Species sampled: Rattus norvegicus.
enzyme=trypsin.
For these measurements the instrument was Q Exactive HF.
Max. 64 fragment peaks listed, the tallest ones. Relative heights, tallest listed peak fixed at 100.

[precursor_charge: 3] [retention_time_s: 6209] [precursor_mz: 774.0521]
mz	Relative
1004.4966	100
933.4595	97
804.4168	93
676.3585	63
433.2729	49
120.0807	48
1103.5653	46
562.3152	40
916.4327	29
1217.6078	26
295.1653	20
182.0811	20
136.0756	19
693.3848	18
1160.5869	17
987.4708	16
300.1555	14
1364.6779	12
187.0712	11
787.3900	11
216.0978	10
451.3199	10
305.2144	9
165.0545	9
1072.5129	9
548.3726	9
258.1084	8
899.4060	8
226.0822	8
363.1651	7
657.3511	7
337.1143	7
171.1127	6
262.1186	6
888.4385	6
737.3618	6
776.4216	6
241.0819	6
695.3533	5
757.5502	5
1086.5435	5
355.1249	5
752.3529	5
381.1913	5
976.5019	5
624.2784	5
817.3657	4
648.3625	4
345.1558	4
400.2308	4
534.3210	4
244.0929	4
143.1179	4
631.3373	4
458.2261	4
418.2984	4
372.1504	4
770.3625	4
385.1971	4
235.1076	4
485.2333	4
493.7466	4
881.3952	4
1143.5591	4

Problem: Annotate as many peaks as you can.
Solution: y1+ 182.0811, y2+ 295.1653, b1+ 433.2729, b2+ 562.3152, b3+ 676.3585, b4+ 804.4168, b5+ 933.4595, b6+ 1004.4966, b7+ 1103.5653, b8+ 1160.5869, b9+ 1217.6078, b10+ 1364.6779, b4-NH3+ 787.3900, b5-NH3+ 916.4327, b6-NH3+ 987.4708, b7-NH3+ 1086.5435, b8-NH3+ 1143.5591, a2+ 534.3210, a3+ 648.3625, a4+ 776.4216, a6+ 976.5019, internal-AV-CO 143.1179, internal-AV 171.1127, internal-GE 187.0712, internal-SQ 216.0978, internal-EN-H2O 226.0822, internal-FS 235.1076, internal-EN 244.0929, internal-QE 258.1084, internal-GGF 262.1186, internal-EAV 300.1555, internal-FSQ-H2O 345.1558, internal-FSQ 363.1651, internal-ENQ 372.1504, F immonium 120.0807, Y immonium 136.0756, tag ion 305.2144

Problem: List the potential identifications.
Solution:
1) (+304.21)-QENQEAVGGFFSQIGELY [almost certain]

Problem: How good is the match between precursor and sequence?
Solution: theoretical_mz=774.0521; error=0.0 ppm.

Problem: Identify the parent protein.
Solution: Nipsnap homolog 1 (Nipsnap1, A0A8I6ALY8), residues 242 to 259.

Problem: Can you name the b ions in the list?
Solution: b1, b2, b3, b4, b5, b6, b7, b8, b9 and b10.